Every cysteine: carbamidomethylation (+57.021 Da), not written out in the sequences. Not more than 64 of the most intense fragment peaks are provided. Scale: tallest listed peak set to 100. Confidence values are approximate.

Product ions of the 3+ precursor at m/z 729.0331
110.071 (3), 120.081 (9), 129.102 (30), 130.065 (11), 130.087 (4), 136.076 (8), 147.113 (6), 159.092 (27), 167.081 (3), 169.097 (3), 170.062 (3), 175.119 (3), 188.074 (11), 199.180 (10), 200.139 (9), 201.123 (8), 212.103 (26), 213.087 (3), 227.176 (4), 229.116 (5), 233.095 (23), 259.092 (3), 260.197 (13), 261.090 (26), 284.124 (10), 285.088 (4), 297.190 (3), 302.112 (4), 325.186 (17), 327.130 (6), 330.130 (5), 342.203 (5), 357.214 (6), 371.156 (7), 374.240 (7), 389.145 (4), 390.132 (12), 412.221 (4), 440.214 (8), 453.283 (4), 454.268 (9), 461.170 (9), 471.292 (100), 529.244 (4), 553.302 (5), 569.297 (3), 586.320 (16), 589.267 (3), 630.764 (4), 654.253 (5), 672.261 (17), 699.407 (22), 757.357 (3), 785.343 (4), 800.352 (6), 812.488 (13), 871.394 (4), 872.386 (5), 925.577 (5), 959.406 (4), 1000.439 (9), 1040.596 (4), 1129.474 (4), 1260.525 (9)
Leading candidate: MEEAKPADSWDLIIDPNLK [99%]
Modified residues: none
Elemental formula: C97H153N23O32S
Monoisotopic mass: 2184.0773 Da
Cleavages seen: 16 of 18
Order taken from the database: M1-E2, P6-A7
Fragment annotation: y1-H2O 129.10; y1-NH3 130.09; y1 147.11; W immonium 159.09; internal PA 169.10; internal LI-CO 199.18; internal AK 200.14; internal PN 212.10; internal DP 213.09; internal LI 227.18; a2 233.10; internal EE 259.09; y2 260.20; b2 261.09; internal PAD 284.12; internal AKP 297.19; internal WD 302.11; internal PNL 325.19; internal DPN 327.13; internal EEA 330.13; internal DLI 342.20; y3-NH3 357.21; internal PADS 371.16; y3 374.24; internal DSW 389.15; b3 390.13; internal KPAD 412.22; internal IDPN 440.21; y4-H2O 453.28; y4-NH3 454.27; b4 461.17; y4 471.29; y5-NH3 569.30; y5 586.32; b5 589.27; b11²⁺ 630.76; internal PADSWD 672.26; y6 699.41; b7 757.36; y7 812.49; b8 872.39; y8 925.58; b9 959.41; y9 1040.60; b11 1260.53

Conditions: The sample: run type: standard. MS/MS fragmentation: HCD. Origin: chemical peptide synthesis.